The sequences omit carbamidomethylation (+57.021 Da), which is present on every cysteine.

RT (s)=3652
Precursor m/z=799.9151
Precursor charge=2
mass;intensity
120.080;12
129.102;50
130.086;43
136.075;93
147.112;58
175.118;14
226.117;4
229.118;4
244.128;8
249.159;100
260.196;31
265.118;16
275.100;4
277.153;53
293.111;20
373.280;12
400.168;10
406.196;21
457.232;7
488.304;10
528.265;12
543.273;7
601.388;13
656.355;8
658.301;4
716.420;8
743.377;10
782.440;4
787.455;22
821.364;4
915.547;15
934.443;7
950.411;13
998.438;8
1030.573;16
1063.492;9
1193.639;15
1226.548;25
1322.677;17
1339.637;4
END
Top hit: LYEYDKADLDLIK
Est. probability: 99%
Alternatives: none in contention
Modified residues: none | Formula: C74H115N15O24 | Calculated monoisotopic mass: 1597.8239 Da | Mass error: -5.2 ppm | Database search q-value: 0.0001 | From protein: Testis-expressed protein 11 (Tex11, Q14AT2) | Position in protein: 432-444 | Organism: Mus musculus | Observed mass: 1597.816 Da | Order not fixed by the main ion series: none
Labelled peaks: y1 (147.112) | y2 (260.196) | y3 (373.280) | y4 (488.304) | y5 (601.388) | y6 (716.420) | y7 (787.455) | y8 (915.547) | y9 (1030.573) | y10 (1193.639) | y11 (1322.677) | y12^2 (743.377) | b2 (277.153) | b3 (406.196) | b8 (998.438) | b10 (1226.548) | b11 (1339.637) | y1-H2O (129.102) | y1-NH3 (130.086) | a2 (249.159) | int DL (229.118) | int DK (244.128) | int YE-CO (265.118) | int YE-H2O (275.100) | int YE (293.111) | immonium Y (136.075)

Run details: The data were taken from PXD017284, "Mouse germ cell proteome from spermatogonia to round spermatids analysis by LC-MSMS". The sample is from Mus musculus. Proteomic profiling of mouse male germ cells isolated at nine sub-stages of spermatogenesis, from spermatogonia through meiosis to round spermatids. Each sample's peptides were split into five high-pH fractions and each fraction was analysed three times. The sample: material: male germ cells; fraction: fraction 2. Proteolytic enzyme: trypsin. The measurements used Q Exactive HF as the mass spectrometer and HCD for fragmentation.